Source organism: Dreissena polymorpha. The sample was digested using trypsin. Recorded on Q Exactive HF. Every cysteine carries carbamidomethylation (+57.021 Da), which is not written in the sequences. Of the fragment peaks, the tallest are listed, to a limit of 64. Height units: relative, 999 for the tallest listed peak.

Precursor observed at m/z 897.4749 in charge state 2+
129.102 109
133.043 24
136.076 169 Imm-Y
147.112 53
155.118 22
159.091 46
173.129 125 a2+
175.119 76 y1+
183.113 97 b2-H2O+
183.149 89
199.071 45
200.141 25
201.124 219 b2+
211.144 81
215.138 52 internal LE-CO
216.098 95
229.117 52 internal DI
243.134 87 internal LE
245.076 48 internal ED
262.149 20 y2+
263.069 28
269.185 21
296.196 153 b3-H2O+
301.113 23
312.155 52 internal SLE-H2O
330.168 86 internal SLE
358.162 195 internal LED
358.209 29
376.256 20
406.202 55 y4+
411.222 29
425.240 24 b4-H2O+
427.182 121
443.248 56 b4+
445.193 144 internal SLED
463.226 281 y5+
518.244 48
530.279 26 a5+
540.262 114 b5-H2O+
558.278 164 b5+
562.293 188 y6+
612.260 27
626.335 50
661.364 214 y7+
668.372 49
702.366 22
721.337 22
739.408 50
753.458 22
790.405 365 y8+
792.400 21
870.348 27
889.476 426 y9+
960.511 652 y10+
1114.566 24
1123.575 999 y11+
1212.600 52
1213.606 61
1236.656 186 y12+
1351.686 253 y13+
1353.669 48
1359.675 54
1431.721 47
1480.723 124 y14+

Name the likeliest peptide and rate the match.
LSLEDIYAVEVVGGSSR (good, 90%)

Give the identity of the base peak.
m/z 1123.575 is y11+: the last 11 residues (YAVEVVGGSSR), charge 1+.

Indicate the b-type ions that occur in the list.
b2, b4 and b5.

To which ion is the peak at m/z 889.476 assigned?
For m/z 889.476, the assignment is y9+: the last 9 residues (VEVVGGSSR), charge 1+.

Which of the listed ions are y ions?
y1, y2, y4, y5, y6, y7, y8, y9, y10, y11, y12, y13 and y14.